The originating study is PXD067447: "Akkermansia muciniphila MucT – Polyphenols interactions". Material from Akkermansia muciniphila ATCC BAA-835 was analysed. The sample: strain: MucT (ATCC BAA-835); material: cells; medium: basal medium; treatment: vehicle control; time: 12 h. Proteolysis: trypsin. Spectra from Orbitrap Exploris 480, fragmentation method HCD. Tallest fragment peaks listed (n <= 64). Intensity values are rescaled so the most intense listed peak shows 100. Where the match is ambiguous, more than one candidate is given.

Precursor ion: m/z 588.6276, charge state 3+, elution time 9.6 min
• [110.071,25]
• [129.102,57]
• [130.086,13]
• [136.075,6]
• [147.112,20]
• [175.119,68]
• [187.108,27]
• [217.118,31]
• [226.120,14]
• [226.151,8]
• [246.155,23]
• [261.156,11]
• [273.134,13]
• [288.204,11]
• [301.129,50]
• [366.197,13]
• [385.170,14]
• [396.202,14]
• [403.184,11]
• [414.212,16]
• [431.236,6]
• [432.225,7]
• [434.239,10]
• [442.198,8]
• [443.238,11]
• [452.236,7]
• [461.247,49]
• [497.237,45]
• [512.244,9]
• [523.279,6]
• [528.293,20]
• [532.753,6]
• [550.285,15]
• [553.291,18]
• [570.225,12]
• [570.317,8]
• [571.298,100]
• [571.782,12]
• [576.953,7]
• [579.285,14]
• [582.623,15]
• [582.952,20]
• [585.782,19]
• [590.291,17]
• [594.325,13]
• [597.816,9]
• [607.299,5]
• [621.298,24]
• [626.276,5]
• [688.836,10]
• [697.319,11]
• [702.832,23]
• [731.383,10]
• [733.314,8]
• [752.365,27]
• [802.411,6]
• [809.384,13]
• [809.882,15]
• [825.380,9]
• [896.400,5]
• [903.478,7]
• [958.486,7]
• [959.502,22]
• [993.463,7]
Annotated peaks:
147.11  y1
261.16  y2
523.28  y4
594.33  y5
731.38  y6
366.20  y6++
802.41  y7
903.48  y8
452.24  y8++
597.82  y10++
550.29  y15+++
733.31  b7
585.78  b11++
621.30  b12++
702.83  b13++
752.37  b14++
809.38  b15++
129.10  y1-H2O
130.09  y1-NH3
443.24  y8-H2O++
582.62  parent-H2O+++
582.95  parent-NH3+++
110.07  Imm-H
136.08  Imm-Y
809.88  b15++ isotope
Peptide call: DGGPKDYKTAHAYVNK, 99%
Elemental formula: C78H118N22O25
Error: -1.6 ppm
Bonds covered: 11 of 15
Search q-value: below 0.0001
Taxon: Akkermansia muciniphila
Observed mass: 1762.861 Da